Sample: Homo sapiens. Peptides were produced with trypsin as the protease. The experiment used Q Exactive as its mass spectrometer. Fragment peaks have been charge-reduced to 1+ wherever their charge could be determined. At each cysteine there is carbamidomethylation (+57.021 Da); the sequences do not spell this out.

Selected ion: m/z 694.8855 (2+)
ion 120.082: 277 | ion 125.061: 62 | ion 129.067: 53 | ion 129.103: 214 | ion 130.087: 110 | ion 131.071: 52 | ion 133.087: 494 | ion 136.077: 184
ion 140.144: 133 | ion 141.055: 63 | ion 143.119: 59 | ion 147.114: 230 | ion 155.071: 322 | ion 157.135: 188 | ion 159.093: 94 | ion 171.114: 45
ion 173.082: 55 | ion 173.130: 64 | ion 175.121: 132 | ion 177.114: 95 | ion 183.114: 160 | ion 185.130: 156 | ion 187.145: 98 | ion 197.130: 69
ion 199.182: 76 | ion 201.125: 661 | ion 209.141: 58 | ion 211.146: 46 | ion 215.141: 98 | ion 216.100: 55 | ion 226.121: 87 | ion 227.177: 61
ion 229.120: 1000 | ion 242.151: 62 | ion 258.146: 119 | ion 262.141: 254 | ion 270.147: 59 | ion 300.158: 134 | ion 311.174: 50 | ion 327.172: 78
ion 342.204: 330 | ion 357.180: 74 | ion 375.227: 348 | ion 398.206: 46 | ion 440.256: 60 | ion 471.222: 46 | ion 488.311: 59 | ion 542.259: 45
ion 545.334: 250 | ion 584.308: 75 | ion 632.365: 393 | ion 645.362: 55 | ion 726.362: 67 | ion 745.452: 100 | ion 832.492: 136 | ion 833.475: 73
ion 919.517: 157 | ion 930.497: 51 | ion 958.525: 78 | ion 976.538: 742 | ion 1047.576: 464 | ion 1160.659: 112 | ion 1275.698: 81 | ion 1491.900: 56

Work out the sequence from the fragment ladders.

Precursor m/z 694.8855 at 2+ works out to 1387.756 Da neutral mass.

y-ion ladder, read starting at the C-terminus, from H2O plus a proton (19.018):
y1 147.114: +128.096 = K
y2 262.141: +115.027 = D
y3 375.227: +113.086 = L/I
y4 488.311: +113.084 = L/I
y5 545.334: +57.023 = G
y6 632.365: +87.031 = S
y7 745.452: +113.087 = L/I
y8 832.492: +87.040 = S
y9 919.517: +87.025 = S
y10 976.538: +57.021 = G
y11 1047.576: +71.038 = A
y12 1160.659: +113.083 = L/I
y13 1275.698: +115.039 = D
Difference between MH+ and the last y ion: 113.07 = L/I

b ladder, starting at 1.007 for a proton, read from the N-terminus:
b2 229.120: +228.113 = a gap that may be D + L/I, or E + V, or M + P (this step gives no order)
b3 342.204: +113.084 = L/I

IDLAGSSLSGILDK is the matched peptide, and its calculated mass is 1387.756 Da. Telling L from I takes more than these masses.

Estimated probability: 0.99
Annotation: 129.067 = int AG, 129.103 = y1-H2O, 130.087 = y1-NH3, 143.119 = int GI-CO, 147.114 = y1, 157.135 = int LA-CO, 171.114 = int GI, 185.130 = int LA, 199.182 = int IL-CO, 201.125 = a2, 216.100 = int AGS, 227.177 = int IL, 229.120 = b2, 242.151 = int LAG, 258.146 = int LSG, 262.141 = y2, 300.158 = int DLA, 342.204 = b3, 357.180 = int DLAG, 375.227 = y3, 488.311 = y4, 545.334 = y5, 632.365 = y6, 745.452 = y7, 832.492 = y8, 919.517 = y9, 958.525 = y10-H2O, 976.538 = y10, 1047.576 = y11, 1160.659 = y12, 1275.698 = y13